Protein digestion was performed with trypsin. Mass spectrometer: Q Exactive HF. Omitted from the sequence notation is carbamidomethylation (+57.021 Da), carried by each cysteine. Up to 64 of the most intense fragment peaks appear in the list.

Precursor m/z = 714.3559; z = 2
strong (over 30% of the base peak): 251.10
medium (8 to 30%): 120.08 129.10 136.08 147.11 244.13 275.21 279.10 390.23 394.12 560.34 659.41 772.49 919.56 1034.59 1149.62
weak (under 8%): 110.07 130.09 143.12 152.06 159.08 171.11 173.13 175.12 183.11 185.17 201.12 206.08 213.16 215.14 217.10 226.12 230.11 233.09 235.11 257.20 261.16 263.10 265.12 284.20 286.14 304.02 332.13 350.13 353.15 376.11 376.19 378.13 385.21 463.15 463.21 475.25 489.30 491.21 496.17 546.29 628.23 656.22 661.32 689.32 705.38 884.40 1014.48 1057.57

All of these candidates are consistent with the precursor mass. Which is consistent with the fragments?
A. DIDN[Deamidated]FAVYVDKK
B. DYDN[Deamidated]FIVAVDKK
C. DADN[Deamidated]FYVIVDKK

DYDN[Deamidated]FIVAVDKK (B).

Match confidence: very high, 99%
Fragment ions: {"251.10": "a2", "659.41": "y6", "772.49": "y7", "129.10": "y1-H2O", "560.34": "y5", "136.08": "immonium Y", "279.10": "b2", "275.21": "y2", "1034.59": "y9", "1149.62": "y10", "390.23": "y3", "120.08": "immonium F", "919.56": "y8", "244.13": "internal-DK", "394.12": "b3", "147.11": "y1", "489.30": "y4", "378.13": "internal-DN[Deamidated]F", "235.11": "internal-N[Deamidated]F-CO", "263.10": "internal-N[Deamidated]F", "284.20": "internal-IVA", "376.19": "internal-N[Deamidated]FI", "385.21": "internal-VAVD", "213.16": "internal-IV", "171.11": "internal-VA", "475.25": "internal-N[Deamidated]FIV", "656.22": "b5", "130.09": "y1-NH3", "628.23": "a5", "491.21": "internal-DN[Deamidated]FI", "286.14": "internal-AVD", "185.17": "internal-IV-CO", "257.20": "y2-H2O", "143.12": "internal-VA-CO", "376.11": "b3-H2O", "261.16": "internal-FI"}